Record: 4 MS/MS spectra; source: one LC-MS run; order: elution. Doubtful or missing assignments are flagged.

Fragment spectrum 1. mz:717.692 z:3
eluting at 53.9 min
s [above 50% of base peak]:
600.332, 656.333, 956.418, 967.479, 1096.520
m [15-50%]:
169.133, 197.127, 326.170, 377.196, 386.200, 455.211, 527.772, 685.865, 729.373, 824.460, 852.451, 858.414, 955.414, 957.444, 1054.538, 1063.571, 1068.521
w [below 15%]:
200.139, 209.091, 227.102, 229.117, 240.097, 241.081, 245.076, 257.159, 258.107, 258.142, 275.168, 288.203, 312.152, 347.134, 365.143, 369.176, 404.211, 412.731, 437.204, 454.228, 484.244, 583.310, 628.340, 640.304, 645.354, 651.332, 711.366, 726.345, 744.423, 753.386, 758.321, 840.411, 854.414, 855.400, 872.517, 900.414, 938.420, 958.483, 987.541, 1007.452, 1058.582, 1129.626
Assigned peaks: none made
Leading candidate: unknown

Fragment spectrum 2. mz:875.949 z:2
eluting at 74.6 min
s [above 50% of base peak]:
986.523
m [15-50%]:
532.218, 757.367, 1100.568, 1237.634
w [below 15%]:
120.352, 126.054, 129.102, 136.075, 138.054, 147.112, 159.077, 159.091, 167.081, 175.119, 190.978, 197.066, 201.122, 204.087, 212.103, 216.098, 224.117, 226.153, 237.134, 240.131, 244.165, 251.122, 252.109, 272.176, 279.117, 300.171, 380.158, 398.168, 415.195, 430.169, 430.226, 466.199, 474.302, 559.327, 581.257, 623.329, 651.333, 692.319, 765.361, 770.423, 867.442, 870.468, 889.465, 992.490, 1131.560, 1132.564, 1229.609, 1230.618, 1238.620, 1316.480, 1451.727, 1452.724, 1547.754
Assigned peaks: 175.119 y1; 474.302 y4; 889.465 y8; 986.523 y9; 1100.568 y10; 1237.634 y11; 1451.727 y13; 300.171 b2; 415.195 b3; 651.333 b5; 765.361 b6; 1547.754 y14-NH3; 272.176 a2; 623.329 a5; 867.442 prec-NH3 2+; 201.122 int. VT; 212.103 int. NP; 216.098 int. TN; 237.134 int. VH; 252.109 int. HN; 159.091 Imm-W; 1452.724 y13 13C
Leading candidate: WIDVHNPATNEVVTR
Confidence: 0.99
Modifications: none | Calculated mass: 1749.8798 Da

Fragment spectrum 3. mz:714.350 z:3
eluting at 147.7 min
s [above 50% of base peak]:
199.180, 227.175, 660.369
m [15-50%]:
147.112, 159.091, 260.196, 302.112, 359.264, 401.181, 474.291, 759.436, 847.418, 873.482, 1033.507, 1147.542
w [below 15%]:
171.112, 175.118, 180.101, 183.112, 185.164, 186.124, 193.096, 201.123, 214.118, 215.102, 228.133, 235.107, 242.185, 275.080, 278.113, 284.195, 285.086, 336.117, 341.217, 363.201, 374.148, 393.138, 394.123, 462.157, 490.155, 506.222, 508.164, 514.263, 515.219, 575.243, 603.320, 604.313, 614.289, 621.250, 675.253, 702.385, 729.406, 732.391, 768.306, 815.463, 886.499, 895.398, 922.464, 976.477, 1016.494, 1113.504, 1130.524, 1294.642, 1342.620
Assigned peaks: 147.112 y1; 260.196 y2; 359.264 y3; 474.291 y4; 660.369 y5; 759.436 y6; 873.482 y7; 1033.507 y8; 1147.542 y9; 227.175 b2; 732.391 b7; 847.418 b8; 242.185 y2-H2O; 1130.524 y9-NH3; 976.477 b9-H2O; 199.180 a2; 171.112 int. LG; 186.124 int. NV-CO; 214.118 int. NV; 215.102 int. DV; 228.133 int. LGG; 275.080 int. NC[Carbamidomethyl]; 278.113 int. GGY; 284.195 int. LLG; 302.112 int. WD; 336.117 int. GYD; 341.217 int. LLGG; 374.148 int. C[Carbamidomethyl]NV; 393.138 int. GGYD; 394.123 int. YDD; 401.181 int. VWD; 514.263 int. WDVL; 159.091 Imm-W
Leading candidate: LLLGGYDDFNC[Carbamidomethyl]NVWDVLK
Confidence: 0.99
Modifications: carbamidomethylation on C11 | Calculated mass: 2140.0299 Da

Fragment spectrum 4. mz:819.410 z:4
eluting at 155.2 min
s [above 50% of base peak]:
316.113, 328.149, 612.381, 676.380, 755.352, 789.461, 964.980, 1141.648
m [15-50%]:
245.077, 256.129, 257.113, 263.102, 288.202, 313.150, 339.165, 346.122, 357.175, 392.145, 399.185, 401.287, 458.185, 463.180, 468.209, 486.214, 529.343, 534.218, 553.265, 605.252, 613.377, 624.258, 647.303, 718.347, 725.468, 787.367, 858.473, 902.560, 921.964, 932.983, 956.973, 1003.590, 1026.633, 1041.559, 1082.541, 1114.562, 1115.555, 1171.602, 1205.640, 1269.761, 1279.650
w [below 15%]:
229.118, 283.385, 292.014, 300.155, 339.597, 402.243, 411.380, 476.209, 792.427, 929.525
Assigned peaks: 288.202 y2; 401.287 y3; 529.343 y4; 676.380 y5; 789.461 y6; 902.560 y7; 1003.590 y8; 1205.640 y10; 792.427 y13 2+; 964.980 y16 2+; 1114.562 y19 2+; 534.218 b5; 605.252 b6; 718.347 b7; 612.381 y5-CH4SO; 725.468 y6-CH4SO; 1026.633 y9-CH4SO; 1141.648 y10-CH4SO; 932.983 y16-CH4SO 2+; 787.367 b8-H2O; 300.155 int. LDA; 316.113 int. DEA; 346.122 int. SEE; 392.145 int. FDE; 463.180 int. AFDE
Leading candidate: AAFDEAISELDALSEESYKDSTLIM[Oxidation]QLLR
Confidence: 0.99
Modifications: oxidation on M25 | Calculated mass: 3273.5963 Da

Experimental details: Sample organism: Mytilus edulis. Conditions of this sample: material: digestive gland mitochondria; extract: phosphoprotein enrichment; treatment: normoxic control. Digestion: trypsin. Tandem mass spectra were obtained on Q Exactive.